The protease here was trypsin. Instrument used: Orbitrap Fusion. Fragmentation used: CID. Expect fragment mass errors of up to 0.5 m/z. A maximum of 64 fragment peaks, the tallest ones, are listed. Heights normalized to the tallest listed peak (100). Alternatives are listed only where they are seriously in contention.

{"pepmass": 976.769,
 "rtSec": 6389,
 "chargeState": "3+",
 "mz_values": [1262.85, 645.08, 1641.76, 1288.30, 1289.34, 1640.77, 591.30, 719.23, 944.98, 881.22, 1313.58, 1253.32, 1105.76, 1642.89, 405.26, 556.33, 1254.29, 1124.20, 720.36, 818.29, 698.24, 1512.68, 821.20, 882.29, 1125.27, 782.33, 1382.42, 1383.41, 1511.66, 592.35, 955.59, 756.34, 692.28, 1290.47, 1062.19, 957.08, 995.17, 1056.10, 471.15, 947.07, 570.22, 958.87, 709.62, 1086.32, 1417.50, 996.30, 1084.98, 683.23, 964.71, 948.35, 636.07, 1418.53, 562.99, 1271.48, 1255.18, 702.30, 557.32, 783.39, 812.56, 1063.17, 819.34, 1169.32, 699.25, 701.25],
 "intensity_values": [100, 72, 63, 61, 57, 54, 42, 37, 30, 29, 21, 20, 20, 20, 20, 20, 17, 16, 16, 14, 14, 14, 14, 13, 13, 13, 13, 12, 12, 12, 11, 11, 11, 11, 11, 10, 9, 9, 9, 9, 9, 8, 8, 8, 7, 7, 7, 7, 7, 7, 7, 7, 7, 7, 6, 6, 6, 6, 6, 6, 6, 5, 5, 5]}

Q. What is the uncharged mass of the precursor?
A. It is 2927.285 Da, since (m/z − 1.00728) × 3 gives that value.

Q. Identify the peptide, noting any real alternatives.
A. [TMT6plex]-YYPEVNEEEEEPEDEVQWTER
Probability correct: 99%

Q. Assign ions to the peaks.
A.
405.26 → y3
556.33 → b2
557.32 → b2 13C
591.30 → y4
592.35 → y4 13C
645.08 → y10^2
701.25 → y5-H2O
702.30 → y5-NH3
709.62 → y11^2
719.23 → y5
720.36 → y5 13C
756.34 → b10^2
782.33 → b4
783.39 → b4 13C
818.29 → y6
819.34 → y6 13C
821.20 → b11^2
881.22 → b5
882.29 → b5 13C
995.17 → b6
996.30 → b6 13C
1056.10 → b15^2
1062.19 → y8
1063.17 → y8 13C
1105.76 → b16^2
1124.20 → b7
1125.27 → b7 13C
1169.32 → b17^2
1253.32 → b8 or b18-H2O^2
1262.85 → b18^2
1271.48 → y10-NH3
1288.30 → y10
1289.34 → y10 13C
1382.42 → b9
1383.41 → b9 13C
1417.50 → y11
1418.53 → y11 13C
1511.66 → b10
1640.77 → b11
1641.76 → b11 13C

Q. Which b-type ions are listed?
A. b2, b4, b5, b6, b7, b9, b10, b11, b15, b16, b17 and b18.

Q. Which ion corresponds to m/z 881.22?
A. At m/z 881.22 the ion is b5, which denotes the first 5 residues (YYPEV), charge 1+.

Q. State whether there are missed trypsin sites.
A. None.